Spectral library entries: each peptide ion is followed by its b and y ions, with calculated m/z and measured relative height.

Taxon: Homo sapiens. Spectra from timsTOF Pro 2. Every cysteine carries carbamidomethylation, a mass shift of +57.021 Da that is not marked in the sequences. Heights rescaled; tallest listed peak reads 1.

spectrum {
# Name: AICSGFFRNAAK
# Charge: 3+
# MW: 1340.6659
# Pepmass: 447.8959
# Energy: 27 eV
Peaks
    499.264 / 0.636 "y9^2"
    559.331 / 0.786 "y5"
    579.280 / 1.000 "y10^2"
    706.399 / 0.814 "y6"
    853.468 / 0.386 "y7"
    910.489 / 0.464 "y8"
    997.521 / 0.250 "y9"
    1157.552 / 0.350 "y10"
}

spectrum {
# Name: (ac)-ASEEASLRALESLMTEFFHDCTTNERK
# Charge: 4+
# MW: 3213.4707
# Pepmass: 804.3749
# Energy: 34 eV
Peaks
    459.172 / 0.600 "b4"
    535.777 / 0.800 "b10^2"
    727.828 / 0.956 "y11^2"
    792.349 / 1.000 "y12^2"
    842.873 / 0.481 "y13^2"
    908.393 / 0.645 "y14^2"
    908.425 / 0.815 "y7"
    1008.451 / 0.778 "y16^2"
    1286.622 / 0.348 "b12"
}

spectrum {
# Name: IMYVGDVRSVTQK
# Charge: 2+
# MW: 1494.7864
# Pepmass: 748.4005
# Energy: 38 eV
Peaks
    245.132 / 0.500 "b2"
    376.219 / 1.000 "y3"
    408.195 / 0.469 "b3"
    507.264 / 0.774 "b4"
    562.320 / 0.524 "y5"
    679.312 / 0.780 "b6"
    817.489 / 0.530 "y7"
    932.516 / 0.390 "y8"
    989.537 / 0.445 "y9"
    1088.606 / 0.390 "y10"
    1120.582 / 0.921 "b10"
    1251.669 / 0.469 "y11"
}

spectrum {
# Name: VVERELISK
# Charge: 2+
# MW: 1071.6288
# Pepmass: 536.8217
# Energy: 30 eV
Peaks
    234.145 / 0.985 "y2"
    347.229 / 0.603 "y3"
    460.313 / 0.441 "y4"
    589.356 / 0.478 "y5"
    613.330 / 0.529 "b5"
    726.414 / 0.949 "b6"
    745.457 / 0.177 "y6"
    839.499 / 0.860 "b7"
    874.499 / 1.000 "y7"
    926.531 / 0.559 "b8"
    973.568 / 0.632 "y8"
}

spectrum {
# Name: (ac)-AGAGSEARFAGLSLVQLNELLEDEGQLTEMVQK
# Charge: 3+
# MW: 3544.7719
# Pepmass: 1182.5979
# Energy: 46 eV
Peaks
    275.171 / 0.667 "y2"
    374.240 / 0.625 "y3"
    505.280 / 0.900 "y4"
    565.783 / 1.000 "b12^2"
    586.247 / 0.767 "b7"
    634.323 / 0.492 "y5"
    715.375 / 0.733 "b15^2"
    735.371 / 0.692 "y6"
    742.348 / 0.542 "b8"
    760.369 / 0.758 "y13^2"
    816.911 / 0.842 "y14^2"
    848.455 / 0.600 "y7"
    881.432 / 1.000 "y15^2"
    889.416 / 0.867 "b9"
    892.968 / 0.558 "b18^2"
    957.489 / 0.783 "b19^2"
    960.453 / 0.433 "b10"
    976.513 / 0.658 "y8"
    1033.535 / 0.342 "y9"
    1108.559 / 0.575 "y19^2"
    1130.559 / 0.758 "b12"
    1135.095 / 0.850 "b22^2"
    1162.577 / 0.100 "y10"
    1192.608 / 0.833 "b23^2"
    1217.591 / 0.533 "b13"
    1277.604 / 0.475 "y11"
    1349.670 / 0.658 "b26^2"
    1406.212 / 0.900 "b27^2"
    1406.647 / 0.692 "y12"
    1429.743 / 0.183 "b15"
    1519.731 / 0.600 "y13"
    1557.802 / 0.092 "b16"
}

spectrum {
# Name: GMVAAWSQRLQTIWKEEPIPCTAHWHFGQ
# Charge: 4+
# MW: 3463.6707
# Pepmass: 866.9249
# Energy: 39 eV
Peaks
    288.138 / 0.828 "b3"
    351.166 / 0.345 "y3"
    359.175 / 0.601 "b4"
    406.185 / 1.000 "y6^2"
    430.212 / 0.305 "b5"
    494.245 / 0.547 "b9^2"
    550.787 / 0.591 "b10^2"
    614.816 / 0.443 "b11^2"
    620.769 / 0.670 "y10^2"
    674.305 / 0.276 "y5"
    677.311 / 0.404 "y11^2"
    703.323 / 0.360 "b7"
    725.838 / 0.606 "y12^2"
    790.359 / 0.448 "y13^2"
    811.363 / 0.310 "y6"
    882.401 / 0.488 "y7"
    918.928 / 0.483 "y15^2"
    943.491 / 0.044 "b16^2"
    983.448 / 0.153 "y8"
    1011.968 / 0.641 "y16^2"
    1068.510 / 0.695 "y17^2"
    1100.567 / 0.478 "b10"
    1113.080 / 0.596 "b19^2"
    1143.479 / 0.246 "y9"
    1240.532 / 0.256 "y10"
    1442.757 / 0.108 "b13"
    1450.668 / 0.527 "y12"
}

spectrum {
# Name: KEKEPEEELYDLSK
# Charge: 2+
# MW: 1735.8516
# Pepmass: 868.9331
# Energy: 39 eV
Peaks
    347.229 / 0.455 "y3"
    462.256 / 0.563 "y4"
    515.282 / 0.436 "b4"
    867.446 / 0.212 "y7"
    870.420 / 1.000 "b7"
    996.488 / 0.285 "y8"
    1222.584 / 0.242 "y10"
    1390.637 / 0.182 "b11"
    1479.721 / 0.260 "y12"
    1503.721 / 0.133 "b12"
}

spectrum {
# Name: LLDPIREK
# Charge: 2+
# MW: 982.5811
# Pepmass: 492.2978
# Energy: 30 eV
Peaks
    227.175 / 0.160 "b2"
    342.202 / 0.076 "b3"
    545.341 / 0.108 "y4"
    552.339 / 0.096 "b5"
    642.393 / 1.000 "y5"
    708.440 / 0.013 "b6"
    757.420 / 0.837 "y6"
    837.483 / 0.033 "b7"
    870.504 / 0.214 "y7"
}

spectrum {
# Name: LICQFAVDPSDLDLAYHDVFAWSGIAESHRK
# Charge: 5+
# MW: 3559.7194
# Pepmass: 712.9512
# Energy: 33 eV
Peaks
    387.206 / 0.710 "b3"
    449.249 / 0.667 "y8^2"
    515.265 / 0.653 "b4"
    527.305 / 0.913 "y4"
    585.804 / 0.935 "y10^2"
    621.323 / 0.776 "y11^2"
    656.347 / 1.000 "y5"
    662.333 / 0.703 "b5"
    694.857 / 0.732 "y12^2"
    727.385 / 0.217 "y6"
    733.370 / 0.370 "b6"
    801.905 / 0.594 "y14^2"
    832.439 / 0.739 "b7"
    870.434 / 0.145 "y15^2"
    897.490 / 0.493 "y8"
    947.466 / 0.667 "b8"
    951.966 / 0.790 "y16^2"
    984.522 / 0.326 "y9"
    1044.026 / 0.725 "y18^2"
    1101.540 / 0.776 "y19^2"
    1158.082 / 0.580 "y20^2"
    1170.601 / 0.529 "y10"
    1215.595 / 0.805 "y21^2"
}